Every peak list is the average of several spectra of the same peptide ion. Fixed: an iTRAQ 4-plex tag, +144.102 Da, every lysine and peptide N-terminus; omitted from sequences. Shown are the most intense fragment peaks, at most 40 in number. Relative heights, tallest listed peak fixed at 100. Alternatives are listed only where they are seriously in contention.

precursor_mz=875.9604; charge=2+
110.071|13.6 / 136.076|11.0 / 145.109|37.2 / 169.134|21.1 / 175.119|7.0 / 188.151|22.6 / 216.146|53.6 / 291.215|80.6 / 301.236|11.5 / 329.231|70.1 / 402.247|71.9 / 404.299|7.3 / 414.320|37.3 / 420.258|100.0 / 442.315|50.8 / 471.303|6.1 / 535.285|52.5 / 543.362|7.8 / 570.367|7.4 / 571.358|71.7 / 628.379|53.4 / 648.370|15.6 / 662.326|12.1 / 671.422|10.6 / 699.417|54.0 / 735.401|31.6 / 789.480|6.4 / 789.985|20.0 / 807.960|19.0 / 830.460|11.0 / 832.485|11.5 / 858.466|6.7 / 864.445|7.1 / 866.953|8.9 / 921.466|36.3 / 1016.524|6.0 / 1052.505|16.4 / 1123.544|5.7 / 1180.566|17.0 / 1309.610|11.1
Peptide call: ALIEGAMGESIDEK
ID confidence: 0.99
Monoisotopic mass: 1749.9062 Da; Bond coverage: 13 of 13; Order taken from the database: none
Fragment assignments: tag ion 145.109; a1 188.151; b1 216.146; y1 291.215; a2 301.236; b2 329.231; y2-H2O 402.247; a3 414.320; y2 420.258; b3 442.315; y3 535.285; a4 543.362; b4 571.358; b5 628.379; y4 648.370; a6 671.422; b6 699.417; y5 735.401; b7 830.460; y6 864.445; precursor-H2O²⁺ 866.953; y7 921.466; b9 1016.524; y8 1052.505; y9 1123.544; y10 1180.566; y11 1309.610

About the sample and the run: This one is from Plasmodium falciparum. Fragmented using HCD.